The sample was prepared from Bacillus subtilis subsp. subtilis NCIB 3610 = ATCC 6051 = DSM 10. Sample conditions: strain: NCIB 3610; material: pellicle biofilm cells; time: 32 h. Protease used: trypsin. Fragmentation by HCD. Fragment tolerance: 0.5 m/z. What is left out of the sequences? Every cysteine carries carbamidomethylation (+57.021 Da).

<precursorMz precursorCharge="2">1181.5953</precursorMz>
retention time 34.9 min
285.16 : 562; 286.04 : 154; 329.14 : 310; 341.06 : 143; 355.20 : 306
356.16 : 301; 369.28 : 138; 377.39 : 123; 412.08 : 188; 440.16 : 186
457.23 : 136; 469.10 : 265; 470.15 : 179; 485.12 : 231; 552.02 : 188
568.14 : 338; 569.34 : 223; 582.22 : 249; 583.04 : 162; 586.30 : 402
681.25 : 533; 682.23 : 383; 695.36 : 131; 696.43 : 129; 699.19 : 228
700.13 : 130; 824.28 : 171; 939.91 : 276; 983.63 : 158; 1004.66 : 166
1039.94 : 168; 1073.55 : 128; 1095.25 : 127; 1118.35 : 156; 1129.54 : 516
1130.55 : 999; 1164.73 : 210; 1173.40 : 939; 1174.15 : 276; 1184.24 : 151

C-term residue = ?
Residue: lysine (K).

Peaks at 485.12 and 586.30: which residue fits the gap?
The two peaks differ by 101.18; this matches threonine (T), residue mass 101.05.

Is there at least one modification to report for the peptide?
No, none.

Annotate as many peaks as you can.
355.20 = y3; 469.10 = y4; 582.22 = y5; 695.36 = y6; 824.28 = y7; 1129.54 = y10; 285.16 = b3; 485.12 = b5; 586.30 = b6; 699.19 = b7; 568.14 = b6-H2O; 681.25 = b7-H2O; 457.23 = a5; 1173.40 = precursor-NH3²⁺; 700.13 = b7 iso1

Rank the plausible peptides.
GVQAETIYANGEPAHEILNHAK
Confidence: 99%

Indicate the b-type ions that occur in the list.
b3, b5, b6 and b7.